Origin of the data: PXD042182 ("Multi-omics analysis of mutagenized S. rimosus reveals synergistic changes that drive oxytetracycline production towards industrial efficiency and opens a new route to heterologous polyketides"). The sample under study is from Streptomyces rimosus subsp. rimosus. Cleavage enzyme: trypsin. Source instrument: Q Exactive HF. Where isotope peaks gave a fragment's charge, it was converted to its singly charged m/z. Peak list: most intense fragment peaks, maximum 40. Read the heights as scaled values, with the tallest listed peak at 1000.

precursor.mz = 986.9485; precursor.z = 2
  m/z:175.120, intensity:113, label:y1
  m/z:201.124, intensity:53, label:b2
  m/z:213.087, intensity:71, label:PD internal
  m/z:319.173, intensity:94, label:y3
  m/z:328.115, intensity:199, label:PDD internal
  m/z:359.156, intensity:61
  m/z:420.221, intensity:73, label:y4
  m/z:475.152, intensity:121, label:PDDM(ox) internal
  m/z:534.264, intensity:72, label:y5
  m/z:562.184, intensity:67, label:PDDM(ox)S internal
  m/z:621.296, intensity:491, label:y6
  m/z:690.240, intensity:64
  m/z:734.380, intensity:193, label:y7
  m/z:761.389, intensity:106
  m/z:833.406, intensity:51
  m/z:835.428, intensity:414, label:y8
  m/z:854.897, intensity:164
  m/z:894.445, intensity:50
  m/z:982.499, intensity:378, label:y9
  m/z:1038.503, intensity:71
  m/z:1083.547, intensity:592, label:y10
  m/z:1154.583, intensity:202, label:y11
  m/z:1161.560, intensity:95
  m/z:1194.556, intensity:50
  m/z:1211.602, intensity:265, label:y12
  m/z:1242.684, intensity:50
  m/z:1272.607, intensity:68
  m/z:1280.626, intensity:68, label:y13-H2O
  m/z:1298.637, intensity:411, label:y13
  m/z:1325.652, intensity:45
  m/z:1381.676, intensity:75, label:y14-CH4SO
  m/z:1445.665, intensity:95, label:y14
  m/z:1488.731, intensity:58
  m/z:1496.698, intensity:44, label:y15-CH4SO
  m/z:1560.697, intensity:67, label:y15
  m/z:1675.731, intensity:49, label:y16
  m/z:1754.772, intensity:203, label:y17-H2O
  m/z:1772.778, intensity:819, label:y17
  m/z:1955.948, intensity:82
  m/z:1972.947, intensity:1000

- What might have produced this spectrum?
  ISPDDM(ox)SGATFTISNTGSR
Conf.: firm, 99%

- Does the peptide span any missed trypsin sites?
  It has none.